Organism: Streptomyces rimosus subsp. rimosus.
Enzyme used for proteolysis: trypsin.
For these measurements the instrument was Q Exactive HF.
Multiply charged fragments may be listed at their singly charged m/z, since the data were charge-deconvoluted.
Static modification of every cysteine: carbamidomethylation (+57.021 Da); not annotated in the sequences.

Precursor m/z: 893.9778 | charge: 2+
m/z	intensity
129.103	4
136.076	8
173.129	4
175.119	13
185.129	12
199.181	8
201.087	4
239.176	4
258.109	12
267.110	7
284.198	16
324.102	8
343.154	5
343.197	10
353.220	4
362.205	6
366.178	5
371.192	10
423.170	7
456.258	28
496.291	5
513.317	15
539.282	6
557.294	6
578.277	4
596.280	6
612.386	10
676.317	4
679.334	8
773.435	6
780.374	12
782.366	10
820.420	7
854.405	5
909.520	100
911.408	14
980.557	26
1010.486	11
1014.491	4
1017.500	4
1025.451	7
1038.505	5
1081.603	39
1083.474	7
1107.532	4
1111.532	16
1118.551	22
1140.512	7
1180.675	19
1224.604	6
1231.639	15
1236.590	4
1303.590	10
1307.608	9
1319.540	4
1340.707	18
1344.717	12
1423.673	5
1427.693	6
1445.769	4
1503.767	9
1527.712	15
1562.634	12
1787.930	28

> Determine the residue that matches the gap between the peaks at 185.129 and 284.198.
The gap amounts to 99.069; the matching residue is valine (V) at residue mass 99.068.

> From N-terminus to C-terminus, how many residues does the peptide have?
It contains 17 residues.

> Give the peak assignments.
175.119  y1 +R
513.317  y5
612.386  y6 +V
909.520  y9 +PAE
980.557  y10 +A
1081.603  y11 +T
1180.675  y12 +V
1340.707  y13 +C
1503.767  y14 +Y
185.129  b2 +LA
284.198  b3 +V
496.291  y5-NH3
201.087  internal AE
324.102  internal YC
423.170  internal VYC
136.076  immonium Y

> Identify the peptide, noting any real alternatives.
1. LAVYCVTAPAEVPGIAR: very high